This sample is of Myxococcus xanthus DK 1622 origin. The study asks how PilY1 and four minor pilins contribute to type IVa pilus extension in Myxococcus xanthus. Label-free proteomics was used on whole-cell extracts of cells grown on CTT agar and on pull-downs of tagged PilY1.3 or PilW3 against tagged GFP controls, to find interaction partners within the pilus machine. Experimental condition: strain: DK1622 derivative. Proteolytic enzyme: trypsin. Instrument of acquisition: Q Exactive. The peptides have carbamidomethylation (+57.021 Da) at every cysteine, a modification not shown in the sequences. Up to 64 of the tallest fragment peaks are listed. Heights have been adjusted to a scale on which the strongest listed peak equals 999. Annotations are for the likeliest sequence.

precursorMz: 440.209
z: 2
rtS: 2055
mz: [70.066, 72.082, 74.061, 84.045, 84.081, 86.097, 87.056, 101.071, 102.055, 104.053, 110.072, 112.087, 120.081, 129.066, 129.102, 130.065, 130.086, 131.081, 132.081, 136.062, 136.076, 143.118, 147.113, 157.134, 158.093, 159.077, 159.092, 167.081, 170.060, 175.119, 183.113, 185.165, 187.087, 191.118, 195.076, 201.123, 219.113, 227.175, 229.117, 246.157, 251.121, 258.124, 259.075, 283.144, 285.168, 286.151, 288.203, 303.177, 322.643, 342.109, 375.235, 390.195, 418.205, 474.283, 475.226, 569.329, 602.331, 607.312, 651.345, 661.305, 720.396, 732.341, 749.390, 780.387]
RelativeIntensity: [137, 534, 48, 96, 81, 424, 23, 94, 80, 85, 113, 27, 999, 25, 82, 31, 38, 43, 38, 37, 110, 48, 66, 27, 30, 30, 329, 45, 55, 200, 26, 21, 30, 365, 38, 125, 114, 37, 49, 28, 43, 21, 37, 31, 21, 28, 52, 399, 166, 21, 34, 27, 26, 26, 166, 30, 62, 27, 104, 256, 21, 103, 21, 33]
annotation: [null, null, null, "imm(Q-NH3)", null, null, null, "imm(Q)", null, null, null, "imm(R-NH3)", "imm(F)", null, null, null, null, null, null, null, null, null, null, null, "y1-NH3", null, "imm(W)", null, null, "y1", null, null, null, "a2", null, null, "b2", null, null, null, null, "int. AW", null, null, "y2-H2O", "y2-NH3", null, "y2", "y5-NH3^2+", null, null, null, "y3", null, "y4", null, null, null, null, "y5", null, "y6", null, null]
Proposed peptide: FAWGDQR (confidence 99%)
Modified residues: none; Molecular formula: C40H54N12O11; Share of listed intensity explained: 52%; Backbone bonds with an ion: 6 of 6; Source protein: FHA domain/TonB domain protein (MXAN_4867, Q1D2U8); Protein positions: 198-204